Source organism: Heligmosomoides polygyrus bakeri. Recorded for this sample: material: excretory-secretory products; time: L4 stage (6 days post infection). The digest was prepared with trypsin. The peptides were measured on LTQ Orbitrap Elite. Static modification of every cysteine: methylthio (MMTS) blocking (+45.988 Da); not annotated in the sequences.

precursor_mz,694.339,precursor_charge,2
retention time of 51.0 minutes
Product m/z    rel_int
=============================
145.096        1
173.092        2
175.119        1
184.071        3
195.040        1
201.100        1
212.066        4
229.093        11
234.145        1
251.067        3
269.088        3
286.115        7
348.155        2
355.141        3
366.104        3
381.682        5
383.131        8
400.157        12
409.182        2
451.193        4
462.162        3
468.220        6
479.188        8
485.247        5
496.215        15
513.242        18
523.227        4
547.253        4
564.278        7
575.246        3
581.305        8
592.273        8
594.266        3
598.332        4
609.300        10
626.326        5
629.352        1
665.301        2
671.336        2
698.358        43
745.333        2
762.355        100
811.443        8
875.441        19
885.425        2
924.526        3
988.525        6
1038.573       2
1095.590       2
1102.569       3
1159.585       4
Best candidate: NNGNLLPAASNM[Oxidation]R
Estimated confidence: 99%
Not ruled out: none close
Explained intensity: 80% | Backbone bonds with an ion: 9 of 12 | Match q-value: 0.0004 | From protein: Venom allergen/ancylostoma secreted protein-like 12 (G4XWY0) | Position in protein: 289-301 | Taxon: Heligmosomoides polygyrus | Observed mass: 1386.663 Da | Order taken from the database: S10-M12
Identified fragments: 175.119 y1; 201.100 a2; 212.066 b2-17; 229.093 b2; 269.088 b3-17; 286.115 b3; 381.682 y7^2; 383.131 b4-17; 400.157 b4; 485.247 a5; 496.215 b5-17; 513.242 b5; 523.227 y4; 594.266 y5; 598.332 a6; 609.300 b6-17; 626.326 b6; 665.301 y6; 698.358 y7-64; 745.333 y7-17; 762.355 y7; 811.443 y8-64; 875.441 y8; 924.526 y9-64; 988.525 y9; 1038.573 y10-64; 1095.590 y11-64; 1102.569 y10; 1159.585 y11